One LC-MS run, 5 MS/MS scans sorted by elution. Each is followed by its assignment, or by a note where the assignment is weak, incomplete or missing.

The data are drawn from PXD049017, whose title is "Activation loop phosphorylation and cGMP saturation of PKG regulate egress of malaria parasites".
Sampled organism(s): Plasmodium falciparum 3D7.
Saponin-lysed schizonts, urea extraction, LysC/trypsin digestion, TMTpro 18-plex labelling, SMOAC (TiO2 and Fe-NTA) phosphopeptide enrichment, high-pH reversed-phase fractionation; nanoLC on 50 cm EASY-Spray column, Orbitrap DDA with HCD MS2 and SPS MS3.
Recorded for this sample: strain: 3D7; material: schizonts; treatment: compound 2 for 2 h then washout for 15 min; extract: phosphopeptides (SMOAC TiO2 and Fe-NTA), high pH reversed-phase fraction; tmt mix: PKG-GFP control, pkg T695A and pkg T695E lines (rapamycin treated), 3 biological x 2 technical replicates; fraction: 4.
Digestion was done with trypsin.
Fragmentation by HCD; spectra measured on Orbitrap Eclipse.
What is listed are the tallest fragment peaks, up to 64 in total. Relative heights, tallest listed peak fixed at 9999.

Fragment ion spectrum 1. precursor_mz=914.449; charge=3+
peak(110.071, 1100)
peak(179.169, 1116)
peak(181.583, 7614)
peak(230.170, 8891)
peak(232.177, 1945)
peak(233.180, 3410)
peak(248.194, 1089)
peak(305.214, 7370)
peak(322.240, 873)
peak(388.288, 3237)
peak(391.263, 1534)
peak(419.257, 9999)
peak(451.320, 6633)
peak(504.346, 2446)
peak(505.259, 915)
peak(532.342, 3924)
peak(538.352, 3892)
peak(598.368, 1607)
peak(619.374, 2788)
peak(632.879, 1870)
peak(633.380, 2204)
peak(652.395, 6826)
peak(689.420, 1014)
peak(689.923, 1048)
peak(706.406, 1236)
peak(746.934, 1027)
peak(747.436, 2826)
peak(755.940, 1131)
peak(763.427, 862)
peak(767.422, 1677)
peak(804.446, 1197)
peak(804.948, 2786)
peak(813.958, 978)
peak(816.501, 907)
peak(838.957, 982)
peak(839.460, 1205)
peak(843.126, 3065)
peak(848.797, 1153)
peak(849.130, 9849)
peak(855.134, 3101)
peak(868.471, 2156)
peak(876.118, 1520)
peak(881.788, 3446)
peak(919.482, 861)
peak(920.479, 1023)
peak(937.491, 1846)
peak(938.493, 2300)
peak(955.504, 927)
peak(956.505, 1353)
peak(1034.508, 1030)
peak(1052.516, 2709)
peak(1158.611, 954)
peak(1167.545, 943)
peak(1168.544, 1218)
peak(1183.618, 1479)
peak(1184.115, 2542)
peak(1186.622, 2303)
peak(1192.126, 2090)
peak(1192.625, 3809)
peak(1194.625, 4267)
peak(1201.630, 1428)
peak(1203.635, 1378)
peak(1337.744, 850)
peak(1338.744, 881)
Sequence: (+304.21)-NISSGK(+304.21)S(+79.97)IDDS(+79.97)TDNSK(+304.21) selected as M+1 [good, 95%]
Chemical formula: C89[13C]21H187N23[15N]6O46P2
Interpreted peaks:
peak(110.071, 1100) none
peak(179.169, 1116) none
peak(181.583, 7614) none
peak(230.170, 8891) none
peak(232.177, 1945) none
peak(233.180, 3410) none
peak(248.194, 1089) none
peak(305.214, 7370) whole tag
peak(322.240, 873) none
peak(388.288, 3237) none
peak(391.263, 1534) a1
peak(419.257, 9999) b1
peak(451.320, 6633) y1
peak(504.346, 2446) a2
peak(505.259, 915) none
peak(532.342, 3924) b2
peak(538.352, 3892) y2
peak(598.368, 1607) b6 2+
peak(619.374, 2788) b3
peak(632.879, 1870) b7-H3PO4 2+
peak(633.380, 2204) b7-H3PO4 2+ isotope
peak(652.395, 6826) y3
peak(689.420, 1014) b8-H3PO4 2+
peak(689.923, 1048) b8-H3PO4 2+ isotope
peak(706.406, 1236) b4
peak(746.934, 1027) b9-H3PO4 2+
peak(747.436, 2826) b9-H3PO4 2+ isotope
peak(755.940, 1131) none
peak(763.427, 862) b5
peak(767.422, 1677) y4
peak(804.446, 1197) b10-H3PO4 2+
peak(804.948, 2786) b10-H3PO4 2+ isotope
peak(813.958, 978) none
peak(816.501, 907) none
peak(838.957, 982) none
peak(839.460, 1205) none
peak(843.126, 3065) none
peak(848.797, 1153) none
peak(849.130, 9849) none
peak(855.134, 3101) none
peak(868.471, 2156) y5
peak(876.118, 1520) none
peak(881.788, 3446) none
peak(919.482, 861) none
peak(920.479, 1023) none
peak(937.491, 1846) y6-H3PO4
peak(938.493, 2300) y6-H3PO4 isotope
peak(955.504, 927) none
peak(956.505, 1353) none
peak(1034.508, 1030) none
peak(1052.516, 2709) y7-H3PO4
peak(1158.611, 954) none
peak(1167.545, 943) y8-H3PO4
peak(1168.544, 1218) y8-H3PO4 isotope
peak(1183.618, 1479) none
peak(1184.115, 2542) none
peak(1186.622, 2303) none
peak(1192.126, 2090) none
peak(1192.625, 3809) none
peak(1194.625, 4267) none
peak(1201.630, 1428) none
peak(1203.635, 1378) none
peak(1337.744, 850) none
peak(1338.744, 881) none

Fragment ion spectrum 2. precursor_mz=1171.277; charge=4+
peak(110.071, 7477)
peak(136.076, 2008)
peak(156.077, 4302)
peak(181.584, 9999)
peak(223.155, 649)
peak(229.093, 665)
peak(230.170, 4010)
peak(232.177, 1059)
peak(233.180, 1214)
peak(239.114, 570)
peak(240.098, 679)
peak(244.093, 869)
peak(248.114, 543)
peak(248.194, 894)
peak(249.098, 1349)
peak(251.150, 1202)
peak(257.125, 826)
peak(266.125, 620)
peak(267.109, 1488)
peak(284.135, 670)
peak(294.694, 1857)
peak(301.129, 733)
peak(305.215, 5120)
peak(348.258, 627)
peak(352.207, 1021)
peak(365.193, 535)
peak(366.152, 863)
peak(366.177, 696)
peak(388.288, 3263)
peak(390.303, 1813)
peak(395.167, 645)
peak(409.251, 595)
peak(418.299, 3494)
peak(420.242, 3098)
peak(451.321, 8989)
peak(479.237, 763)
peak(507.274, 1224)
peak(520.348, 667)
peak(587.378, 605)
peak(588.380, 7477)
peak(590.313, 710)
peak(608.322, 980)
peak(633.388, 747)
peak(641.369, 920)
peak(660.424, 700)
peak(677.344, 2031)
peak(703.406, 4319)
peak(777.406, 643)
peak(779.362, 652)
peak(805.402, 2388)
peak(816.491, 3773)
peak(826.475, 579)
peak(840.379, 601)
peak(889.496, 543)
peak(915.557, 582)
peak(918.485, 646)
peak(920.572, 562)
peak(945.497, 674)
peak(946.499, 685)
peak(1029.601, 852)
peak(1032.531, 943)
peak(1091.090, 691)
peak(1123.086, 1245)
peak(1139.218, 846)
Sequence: (+304.21)-DSTS(+79.97)QLNGC(+57.02)DNTEDIHLNNHYTADQM(+15.99)YNNVIDHK(+304.21) selected as M+1 [good, 85%]; else something else [speculative, 15%]
Chemical formula: C179[13C]14H297N52[15N]4O73PS2
Interpreted peaks:
peak(110.071, 7477) imm(H)
peak(136.076, 2008) imm(Y)
peak(156.077, 4302) none
peak(181.584, 9999) none
peak(223.155, 649) internal-IH-CO
peak(229.093, 665) internal-NN
peak(230.170, 4010) none
peak(232.177, 1059) none
peak(233.180, 1214) none
peak(239.114, 570) none
peak(240.098, 679) none
peak(244.093, 869) internal-DQ
peak(248.114, 543) none
peak(248.194, 894) none
peak(249.098, 1349) none
peak(251.150, 1202) internal-IH
peak(257.125, 826) none
peak(266.125, 620) none
peak(267.109, 1488) none
peak(284.135, 670) none
peak(294.694, 1857) y2 2+
peak(301.129, 733) internal-HY
peak(305.215, 5120) whole tag
peak(348.258, 627) none
peak(352.207, 1021) y3 2+
peak(365.193, 535) internal-HLN
peak(366.152, 863) internal-NNH
peak(366.177, 696) internal-DIH
peak(388.288, 3263) none
peak(390.303, 1813) none
peak(395.167, 645) none
peak(409.251, 595) none
peak(418.299, 3494) none
peak(420.242, 3098) b1
peak(451.321, 8989) y1
peak(479.237, 763) internal-HLNN
peak(507.274, 1224) b2
peak(520.348, 667) none
peak(587.378, 605) none
peak(588.380, 7477) y2
peak(590.313, 710) b3-H2O
peak(608.322, 980) b3
peak(633.388, 747) none
peak(641.369, 920) none
peak(660.424, 700) none
peak(677.344, 2031) b4-H3PO4
peak(703.406, 4319) y3
peak(777.406, 643) none
peak(779.362, 652) none
peak(805.402, 2388) b5-H3PO4
peak(816.491, 3773) y4
peak(826.475, 579) none
peak(840.379, 601) none
peak(889.496, 543) none
peak(915.557, 582) y5
peak(918.485, 646) b6-H3PO4
peak(920.572, 562) none
peak(945.497, 674) none
peak(946.499, 685) none
peak(1029.601, 852) y6
peak(1032.531, 943) b7-H3PO4
peak(1091.090, 691) none
peak(1123.086, 1245) none
peak(1139.218, 846) none

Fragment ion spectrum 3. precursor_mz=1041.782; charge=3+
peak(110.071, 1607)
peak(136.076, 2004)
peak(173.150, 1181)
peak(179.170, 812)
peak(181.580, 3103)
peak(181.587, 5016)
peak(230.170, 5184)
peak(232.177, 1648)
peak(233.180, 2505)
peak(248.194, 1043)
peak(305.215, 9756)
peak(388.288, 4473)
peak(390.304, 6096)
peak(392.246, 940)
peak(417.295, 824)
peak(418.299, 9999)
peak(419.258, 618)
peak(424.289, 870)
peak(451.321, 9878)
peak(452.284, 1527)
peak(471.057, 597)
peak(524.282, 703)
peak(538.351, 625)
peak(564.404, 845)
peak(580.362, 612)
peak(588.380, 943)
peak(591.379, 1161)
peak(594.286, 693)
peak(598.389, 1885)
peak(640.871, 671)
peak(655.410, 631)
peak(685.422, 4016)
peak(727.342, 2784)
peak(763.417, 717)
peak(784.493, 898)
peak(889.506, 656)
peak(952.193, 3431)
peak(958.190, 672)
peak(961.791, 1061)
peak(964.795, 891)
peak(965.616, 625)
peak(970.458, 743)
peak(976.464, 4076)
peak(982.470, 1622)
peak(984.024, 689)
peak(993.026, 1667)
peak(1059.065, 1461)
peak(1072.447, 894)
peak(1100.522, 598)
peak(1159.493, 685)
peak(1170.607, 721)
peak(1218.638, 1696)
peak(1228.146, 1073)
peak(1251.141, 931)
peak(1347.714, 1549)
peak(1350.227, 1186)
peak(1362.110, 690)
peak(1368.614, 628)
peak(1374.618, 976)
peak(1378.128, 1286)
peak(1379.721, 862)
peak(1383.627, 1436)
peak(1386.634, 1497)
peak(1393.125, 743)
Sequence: (+304.21)-FC(+57.02)DSSEEREGSSNTS(+79.97)S(+79.97)NVSFK(+304.21) selected as M+1 [speculative, 10%]; else (+304.21)-FC(+57.02)DSSEEREGSS(+79.97)NTS(+79.97)SNVSFK(+304.21) selected as M+1 [speculative, 10%]; else (+304.21)-FC(+57.02)DSSEEREGS(+79.97)SNTS(+79.97)SNVSFK(+304.21) selected as M+1 [speculative, 5%]; else (+304.21)-FC(+57.02)DSSEEREGSS(+79.97)NTSS(+79.97)NVSFK(+304.21) selected as M+1 [speculative, 5%]; else something else [fair, 70%]
Positional isomers that this scan does not fully resolve.
Interpreted peaks (best match):
peak(110.071, 1607) none
peak(136.076, 2004) none
peak(173.150, 1181) none
peak(179.170, 812) none
peak(181.580, 3103) none
peak(181.587, 5016) none
peak(230.170, 5184) none
peak(232.177, 1648) none
peak(233.180, 2505) none
peak(248.194, 1043) none
peak(305.215, 9756) whole tag
peak(388.288, 4473) none
peak(390.304, 6096) none
peak(392.246, 940) none
peak(417.295, 824) none
peak(418.299, 9999) none
peak(419.258, 618) none
peak(424.289, 870) a1
peak(451.321, 9878) y1
peak(452.284, 1527) b1
peak(471.057, 597) none
peak(524.282, 703) none
peak(538.351, 625) none
peak(564.404, 845) none
peak(580.362, 612) none
peak(588.380, 943) none
peak(591.379, 1161) none
peak(594.286, 693) none
peak(598.389, 1885) y2
peak(640.871, 671) none
peak(655.410, 631) none
peak(685.422, 4016) y3
peak(727.342, 2784) b3
peak(763.417, 717) none
peak(784.493, 898) y4
peak(889.506, 656) none
peak(952.193, 3431) none
peak(958.190, 672) none
peak(961.791, 1061) none
peak(964.795, 891) none
peak(965.616, 625) none
peak(970.458, 743) none
peak(976.464, 4076) none
peak(982.470, 1622) none
peak(984.024, 689) none
peak(993.026, 1667) none
peak(1059.065, 1461) none
peak(1072.447, 894) none
peak(1100.522, 598) none
peak(1159.493, 685) b7
peak(1170.607, 721) none
peak(1218.638, 1696) none
peak(1228.146, 1073) none
peak(1251.141, 931) none
peak(1347.714, 1549) none
peak(1350.227, 1186) none
peak(1362.110, 690) none
peak(1368.614, 628) none
peak(1374.618, 976) none
peak(1378.128, 1286) none
peak(1379.721, 862) none
peak(1383.627, 1436) none
peak(1386.634, 1497) none
peak(1393.125, 743) none

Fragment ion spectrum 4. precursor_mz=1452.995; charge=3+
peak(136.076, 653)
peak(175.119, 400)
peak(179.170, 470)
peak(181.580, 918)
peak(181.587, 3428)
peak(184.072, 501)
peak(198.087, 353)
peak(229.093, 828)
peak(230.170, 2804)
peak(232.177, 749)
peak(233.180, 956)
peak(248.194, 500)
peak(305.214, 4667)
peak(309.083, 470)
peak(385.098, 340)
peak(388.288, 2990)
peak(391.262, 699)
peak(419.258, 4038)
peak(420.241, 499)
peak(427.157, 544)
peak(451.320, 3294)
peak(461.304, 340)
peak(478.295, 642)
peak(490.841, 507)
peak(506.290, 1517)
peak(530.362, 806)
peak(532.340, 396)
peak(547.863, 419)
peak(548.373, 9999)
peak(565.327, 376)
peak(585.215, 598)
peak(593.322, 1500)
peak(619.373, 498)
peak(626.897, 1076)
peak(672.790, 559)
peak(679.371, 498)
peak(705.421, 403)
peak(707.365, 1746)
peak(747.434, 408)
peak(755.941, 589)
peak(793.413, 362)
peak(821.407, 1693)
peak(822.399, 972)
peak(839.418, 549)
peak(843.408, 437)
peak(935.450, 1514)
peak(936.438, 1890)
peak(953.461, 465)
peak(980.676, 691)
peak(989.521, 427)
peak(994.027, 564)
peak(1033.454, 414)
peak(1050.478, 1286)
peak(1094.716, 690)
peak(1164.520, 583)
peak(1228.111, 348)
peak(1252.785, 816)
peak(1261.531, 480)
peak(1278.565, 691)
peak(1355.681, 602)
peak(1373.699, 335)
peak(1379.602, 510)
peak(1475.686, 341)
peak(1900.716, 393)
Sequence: (+304.21)-NSSNNNN(+0.98)NNTIVDISDGDY(+79.97)T(+79.97)NDEEGTNK(+304.21)PK(+304.21) [tentative, 60%]; else (+304.21)-NSSNNN(+0.98)NNNTIVDISDGDY(+79.97)T(+79.97)NDEEGTNK(+304.21)PK(+304.21) [speculative, 25%]; else something else [speculative, 15%]
Interpreted peaks (best match):
peak(136.076, 653) imm(Y)
peak(175.119, 400) none
peak(179.170, 470) none
peak(181.580, 918) none
peak(181.587, 3428) none
peak(184.072, 501) none
peak(198.087, 353) none
peak(229.093, 828) internal-NN
peak(230.170, 2804) none
peak(232.177, 749) none
peak(233.180, 956) none
peak(248.194, 500) none
peak(305.214, 4667) whole tag
peak(309.083, 470) none
peak(385.098, 340) none
peak(388.288, 2990) none
peak(391.262, 699) a1
peak(419.258, 4038) b1
peak(420.241, 499) none
peak(427.157, 544) none
peak(451.320, 3294) y1
peak(461.304, 340) none
peak(478.295, 642) a2
peak(490.841, 507) y3 2+
peak(506.290, 1517) b2
peak(530.362, 806) y2-H2O
peak(532.340, 396) none
peak(547.863, 419) y4 2+
peak(548.373, 9999) y2
peak(565.327, 376) a3
peak(585.215, 598) none
peak(593.322, 1500) b3
peak(619.373, 498) none
peak(626.897, 1076) y6 2+
peak(672.790, 559) none
peak(679.371, 498) a4
peak(705.421, 403) internal-GTNK(+304.21)
peak(707.365, 1746) b4
peak(747.434, 408) y8-NH3 2+
peak(755.941, 589) y8 2+
peak(793.413, 362) a5
peak(821.407, 1693) b5
peak(822.399, 972) none
peak(839.418, 549) none
peak(843.408, 437) none
peak(935.450, 1514) b6
peak(936.438, 1890) none
peak(953.461, 465) none
peak(980.676, 691) y3
peak(989.521, 427) none
peak(994.027, 564) none
peak(1033.454, 414) b7-NH3
peak(1050.478, 1286) b7
peak(1094.716, 690) y4
peak(1164.520, 583) b8
peak(1228.111, 348) none
peak(1252.785, 816) y6
peak(1261.531, 480) b9-NH3
peak(1278.565, 691) b9
peak(1355.681, 602) none
peak(1373.699, 335) none
peak(1379.602, 510) b10
peak(1475.686, 341) none
peak(1900.716, 393) none

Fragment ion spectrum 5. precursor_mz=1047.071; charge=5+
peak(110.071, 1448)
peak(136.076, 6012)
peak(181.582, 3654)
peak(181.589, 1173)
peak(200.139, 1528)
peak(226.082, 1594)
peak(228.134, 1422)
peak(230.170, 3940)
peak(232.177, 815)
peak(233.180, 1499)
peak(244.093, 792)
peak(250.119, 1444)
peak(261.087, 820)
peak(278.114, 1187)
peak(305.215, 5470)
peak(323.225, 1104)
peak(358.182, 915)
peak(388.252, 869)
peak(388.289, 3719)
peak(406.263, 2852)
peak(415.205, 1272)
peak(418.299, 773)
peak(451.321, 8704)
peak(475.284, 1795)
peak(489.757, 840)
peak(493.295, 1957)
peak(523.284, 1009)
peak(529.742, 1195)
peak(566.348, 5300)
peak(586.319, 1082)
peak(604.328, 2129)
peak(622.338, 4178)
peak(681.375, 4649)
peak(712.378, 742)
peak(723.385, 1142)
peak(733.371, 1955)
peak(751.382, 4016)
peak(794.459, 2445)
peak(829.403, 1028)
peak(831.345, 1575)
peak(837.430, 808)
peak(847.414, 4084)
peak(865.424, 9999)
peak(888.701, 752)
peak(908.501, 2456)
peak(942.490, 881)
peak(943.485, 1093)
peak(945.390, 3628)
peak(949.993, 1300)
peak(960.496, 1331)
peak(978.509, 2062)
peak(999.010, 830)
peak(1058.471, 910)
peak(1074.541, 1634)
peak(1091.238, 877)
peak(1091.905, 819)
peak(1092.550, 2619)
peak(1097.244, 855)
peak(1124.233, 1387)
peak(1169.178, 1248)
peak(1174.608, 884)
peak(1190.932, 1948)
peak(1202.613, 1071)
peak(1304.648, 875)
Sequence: (+304.21)-TSEENINYNS(+79.97)NNS(+79.97)NENS(+79.97)VQDK(+304.21)K(+304.21)S(+79.97)VEEHNIDDK(+304.21) [speculative, 35%]; else (+304.21)-TSEENINY(+79.97)NS(+79.97)NNS(+79.97)NENS(+79.97)VQDK(+304.21)K(+304.21)SVEEHNIDDK(+304.21) [speculative, 10%]; else (+304.21)-TSEENINY(+79.97)NS(+79.97)NNS(+79.97)NENSVQDK(+304.21)K(+304.21)S(+79.97)VEEHNIDDK(+304.21) [speculative, 10%]; else (+304.21)-TSEENINY(+79.97)NS(+79.97)NNSNENS(+79.97)VQDK(+304.21)K(+304.21)S(+79.97)VEEHNIDDK(+304.21) [speculative, 10%]; else something else [speculative, 35%]
Positional isomers that this scan does not fully resolve.
Interpreted peaks (best match):
peak(110.071, 1448) imm(H)
peak(136.076, 6012) imm(Y)
peak(181.582, 3654) none
peak(181.589, 1173) none
peak(200.139, 1528) internal-NI-CO
peak(226.082, 1594) internal-EN-H2O
peak(228.134, 1422) internal-NI
peak(230.170, 3940) none
peak(232.177, 815) none
peak(233.180, 1499) none
peak(244.093, 792) internal-EN
peak(250.119, 1444) internal-NY-CO
peak(261.087, 820) none
peak(278.114, 1187) internal-NY
peak(305.215, 5470) whole tag
peak(323.225, 1104) none
peak(358.182, 915) none
peak(388.252, 869) none
peak(388.289, 3719) none
peak(406.263, 2852) b1
peak(415.205, 1272) none
peak(418.299, 773) none
peak(451.321, 8704) y1
peak(475.284, 1795) b2-H2O
peak(489.757, 840) none
peak(493.295, 1957) b2
peak(523.284, 1009) y6 2+
peak(529.742, 1195) none
peak(566.348, 5300) y2
peak(586.319, 1082) none
peak(604.328, 2129) b3-H2O
peak(622.338, 4178) b3
peak(681.375, 4649) y3
peak(712.378, 742) none
peak(723.385, 1142) a4
peak(733.371, 1955) b4-H2O
peak(751.382, 4016) b4
peak(794.459, 2445) y4
peak(829.403, 1028) none
peak(831.345, 1575) none
peak(837.430, 808) a5
peak(847.414, 4084) b5-H2O
peak(865.424, 9999) b5
peak(888.701, 752) none
peak(908.501, 2456) y5
peak(942.490, 881) none
peak(943.485, 1093) none
peak(945.390, 3628) none
peak(949.993, 1300) none
peak(960.496, 1331) b6-H2O
peak(978.509, 2062) b6
peak(999.010, 830) none
peak(1058.471, 910) none
peak(1074.541, 1634) b7-H2O
peak(1091.238, 877) none
peak(1091.905, 819) none
peak(1092.550, 2619) b7
peak(1097.244, 855) none
peak(1124.233, 1387) none
peak(1169.178, 1248) none
peak(1174.608, 884) y7
peak(1190.932, 1948) none
peak(1202.613, 1071) none
peak(1304.648, 875) none